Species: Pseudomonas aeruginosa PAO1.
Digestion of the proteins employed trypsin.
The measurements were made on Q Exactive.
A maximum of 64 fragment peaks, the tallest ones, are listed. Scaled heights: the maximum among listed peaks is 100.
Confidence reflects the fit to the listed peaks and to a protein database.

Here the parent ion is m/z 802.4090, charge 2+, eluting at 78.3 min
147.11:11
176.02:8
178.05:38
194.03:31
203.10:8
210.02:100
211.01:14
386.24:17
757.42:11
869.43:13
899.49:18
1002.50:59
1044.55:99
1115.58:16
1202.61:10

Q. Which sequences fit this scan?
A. TTAQSICAATGVNPAAK
Confidence in the match: 99%

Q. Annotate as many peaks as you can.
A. y11 at 1002.50, y10 at 899.49, y4 at 386.24, y12 at 1115.58, y1 at 147.11, y8 at 757.42, y13 at 1202.61, b2 at 203.10